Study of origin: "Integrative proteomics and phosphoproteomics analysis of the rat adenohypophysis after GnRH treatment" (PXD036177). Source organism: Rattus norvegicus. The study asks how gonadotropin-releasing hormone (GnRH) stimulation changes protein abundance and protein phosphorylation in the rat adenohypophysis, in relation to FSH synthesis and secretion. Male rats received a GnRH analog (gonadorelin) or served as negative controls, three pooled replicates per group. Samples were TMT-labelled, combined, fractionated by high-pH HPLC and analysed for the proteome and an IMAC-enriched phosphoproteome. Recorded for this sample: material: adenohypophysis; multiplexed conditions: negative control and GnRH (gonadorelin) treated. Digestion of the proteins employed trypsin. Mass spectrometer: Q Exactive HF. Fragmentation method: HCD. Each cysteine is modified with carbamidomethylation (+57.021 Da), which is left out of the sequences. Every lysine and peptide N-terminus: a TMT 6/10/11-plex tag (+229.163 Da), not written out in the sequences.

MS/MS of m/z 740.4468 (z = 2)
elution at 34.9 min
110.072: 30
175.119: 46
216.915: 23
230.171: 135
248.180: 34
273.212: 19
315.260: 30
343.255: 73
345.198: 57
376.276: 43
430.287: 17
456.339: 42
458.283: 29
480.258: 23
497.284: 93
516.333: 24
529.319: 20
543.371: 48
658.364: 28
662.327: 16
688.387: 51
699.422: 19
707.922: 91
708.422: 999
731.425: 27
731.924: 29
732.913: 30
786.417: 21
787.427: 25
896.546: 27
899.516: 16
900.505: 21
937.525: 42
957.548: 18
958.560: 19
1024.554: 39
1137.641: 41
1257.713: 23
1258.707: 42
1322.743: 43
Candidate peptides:
#1 LLSPQQPALQR (0.99)
PTMs: only the fixed ones
Monoisotopic mass: 1478.8772 Da
Mass error: +1.2 ppm
Explained intensity: 21%
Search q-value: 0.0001
Protein: Myocyte-specific enhancer factor 2D (Mef2d, O89038)
Protein positions: 178-188
Residues whose order the peaks leave open: P4-Q6, P7-Q10
Annotated peaks:
tag ion: 230.171
b1: 343.255
b3: 543.371
y1: 175.119
y8: 937.525
b2: 456.339
y10: 1137.641
y9: 1024.554
a1: 315.260
b6: 896.546